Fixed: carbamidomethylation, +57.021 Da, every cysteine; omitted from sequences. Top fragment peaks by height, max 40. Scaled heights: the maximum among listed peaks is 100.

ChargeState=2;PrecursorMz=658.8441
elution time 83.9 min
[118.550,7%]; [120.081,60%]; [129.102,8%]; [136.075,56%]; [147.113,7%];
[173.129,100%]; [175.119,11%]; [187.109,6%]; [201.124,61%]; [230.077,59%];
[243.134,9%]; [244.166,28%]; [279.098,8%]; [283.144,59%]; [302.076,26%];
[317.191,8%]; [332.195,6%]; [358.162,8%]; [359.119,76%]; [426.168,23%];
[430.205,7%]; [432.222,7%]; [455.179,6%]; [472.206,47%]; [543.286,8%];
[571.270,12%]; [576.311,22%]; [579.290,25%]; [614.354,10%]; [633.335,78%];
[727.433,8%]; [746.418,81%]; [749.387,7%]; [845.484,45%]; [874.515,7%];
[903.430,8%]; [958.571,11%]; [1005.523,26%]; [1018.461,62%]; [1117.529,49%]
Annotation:
y1+ +K: 147.11
y3+ +QG: 332.20
y5+ +PF: 576.31
y6+ +G: 633.34
y7+ +L: 746.42
y8+ +V: 845.48
y9+ +L: 958.57
b2+ +ND: 230.08
b3+ +E: 359.12
b4+ +L: 472.21
b5+ +V: 571.27
y1-H2O+: 129.10
y2-NH3+: 187.11
b4-NH3+: 455.18
internal EL: 243.13
internal DEL: 358.16
internal GPFQ: 430.21
immonium F: 120.08
Rank 1: NDELVLGPFQGK (very high)
Formula: C59H93N15O19; Calculated mass: 1315.6772 Da; Intensity explained: 48%; Backbone bonds with an ion: 8 of 11; From protein: Histidine kinase (BSQ49_04625, A0A3Q8CK38); Taxon: Liquorilactobacillus hordei

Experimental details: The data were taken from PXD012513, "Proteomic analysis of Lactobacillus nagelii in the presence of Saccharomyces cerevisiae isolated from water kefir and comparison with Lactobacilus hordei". Experimental condition: organism: Liquorilactobacillus hordei; strain: TMW 1.1822; material: whole culture cells; treatment: none (single culture); time: 10 hour; medium: water kefir medium. Enzyme: trypsin. Acquisition: HCD on Q Exactive HF.